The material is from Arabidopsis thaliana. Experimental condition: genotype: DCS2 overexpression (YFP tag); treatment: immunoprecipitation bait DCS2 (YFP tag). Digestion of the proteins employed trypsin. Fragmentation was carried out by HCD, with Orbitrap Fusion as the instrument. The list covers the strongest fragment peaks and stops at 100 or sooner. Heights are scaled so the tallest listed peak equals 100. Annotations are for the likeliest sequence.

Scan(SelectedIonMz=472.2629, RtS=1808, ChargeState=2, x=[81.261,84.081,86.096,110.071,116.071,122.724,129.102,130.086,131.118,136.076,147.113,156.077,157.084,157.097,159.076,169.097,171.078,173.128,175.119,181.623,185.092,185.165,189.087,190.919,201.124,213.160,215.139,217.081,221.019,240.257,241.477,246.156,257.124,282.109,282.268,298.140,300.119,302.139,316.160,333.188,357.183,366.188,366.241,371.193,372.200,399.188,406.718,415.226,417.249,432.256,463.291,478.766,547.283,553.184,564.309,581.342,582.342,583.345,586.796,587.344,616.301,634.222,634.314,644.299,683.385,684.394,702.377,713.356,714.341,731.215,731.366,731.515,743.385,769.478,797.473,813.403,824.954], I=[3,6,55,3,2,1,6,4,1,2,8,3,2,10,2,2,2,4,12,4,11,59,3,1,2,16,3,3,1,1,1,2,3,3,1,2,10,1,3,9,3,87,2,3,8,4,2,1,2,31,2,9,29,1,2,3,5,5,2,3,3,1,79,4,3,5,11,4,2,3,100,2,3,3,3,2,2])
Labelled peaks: 175.12 (y1 +R) | 246.16 (y2 +A) | 333.19 (y3 +S) | 432.26 (y4 +V) | 547.28 (y5 +D) | 634.31 (y6 +S) | 731.37 (y7 +P) | 366.19 (y7^2+) | 213.16 (b2 +VL) | 316.16 (y3-17) | 415.23 (y4-17) | 616.30 (y6-18) | 713.36 (y7-18) | 714.34 (y7-17) | 357.18 (y7-18^2+) | 185.17 (a2) | 157.10 (PS-28 internal) | 159.08 (SA internal) | 185.09 (PS internal) | 282.11 (PSD-18 internal) | 300.12 (PSD internal) | 399.19 (PSDV internal) | 86.10 (imm. L/I)
Leading candidate: VLPSDVSAR, very strong, 99%
PTMs: none; Molecular formula: C40H70N12O14; Precursor mass error: -2.3 ppm; Explained intensity: 76%; Bond coverage: 7 of 8; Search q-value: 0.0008; Specificity: one end was not made by the enzyme